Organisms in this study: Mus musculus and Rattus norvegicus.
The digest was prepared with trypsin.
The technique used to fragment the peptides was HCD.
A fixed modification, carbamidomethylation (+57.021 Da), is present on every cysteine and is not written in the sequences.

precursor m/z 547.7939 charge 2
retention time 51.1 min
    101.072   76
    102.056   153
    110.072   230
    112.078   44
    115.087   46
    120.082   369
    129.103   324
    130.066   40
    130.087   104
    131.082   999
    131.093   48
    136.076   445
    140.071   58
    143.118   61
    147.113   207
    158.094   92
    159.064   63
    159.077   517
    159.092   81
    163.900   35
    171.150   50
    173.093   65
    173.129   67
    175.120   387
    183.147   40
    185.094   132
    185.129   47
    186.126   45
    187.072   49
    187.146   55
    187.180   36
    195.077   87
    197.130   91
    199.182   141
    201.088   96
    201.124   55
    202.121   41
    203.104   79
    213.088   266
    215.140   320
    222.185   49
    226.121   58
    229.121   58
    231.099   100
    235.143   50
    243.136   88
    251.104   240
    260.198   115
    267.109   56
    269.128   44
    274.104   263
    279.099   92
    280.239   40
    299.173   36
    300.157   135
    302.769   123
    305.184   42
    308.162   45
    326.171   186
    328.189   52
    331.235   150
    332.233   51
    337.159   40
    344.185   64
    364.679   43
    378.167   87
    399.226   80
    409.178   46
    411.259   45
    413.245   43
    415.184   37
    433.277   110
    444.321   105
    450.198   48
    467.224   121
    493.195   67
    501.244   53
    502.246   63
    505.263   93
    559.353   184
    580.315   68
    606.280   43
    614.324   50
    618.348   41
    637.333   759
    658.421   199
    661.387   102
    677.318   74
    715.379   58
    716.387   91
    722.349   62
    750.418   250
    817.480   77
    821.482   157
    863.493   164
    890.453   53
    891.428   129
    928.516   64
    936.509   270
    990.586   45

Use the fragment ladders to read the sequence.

The precursor sits at m/z 547.7939 with charge 2+, so the neutral mass is 1093.573 Da.

Starting from water plus a proton (19.018), the y series reads from the C-terminus:
y1 147.113: +128.095 = K
y2 260.198: +113.085 = L/I
y3 331.235: +71.037 = A
y4 444.321: +113.086 = L/I
y5 559.353: +115.032 = a gap consistent with D
y6 658.421: +99.068 = V
y7 821.482: +163.061 = Y
y8 936.509: +115.027 = D
From the final y ion to the full peptide (MH+): 158.07 = possibly A + S, or G + T (order not shown)

The b series goes from the N-terminus, and its starting value is a proton (1.007):
b2 159.077: +158.070 = possibly A + S, or G + T (order not shown)
b3 274.104: +115.027 = D

Sequence with mass gaps: [158.070 Da]DYV[115.032 Da]LALK. Leu and Ile weigh the same, so both are written L.

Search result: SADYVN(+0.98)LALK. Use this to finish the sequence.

SA weighs 158.069, for the gap of 158.070.
N(+0.98) weighs 115.027, for the gap of 115.032.
Calculated mass 1093.566 Da; observed 1093.573 Da.

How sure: confident
Annotated peaks: 129.10: y1-H2O; 130.09: y1-NH3; 131.08: a2; 136.08: immonium Y; 147.11: y1; 159.08: b2; 260.20: y2; 274.10: b3; 300.16: int. N(+0.98)LA; 328.19: int. VN(+0.98)L; 331.24: y3; 378.17: int. DYV; 399.23: int. VN(+0.98)LA; 413.25: int. N(+0.98)LAL; 444.32: y4; 493.20: int. DYVN(+0.98); 559.35: y5; 658.42: y6; 821.48: y7; 936.51: y8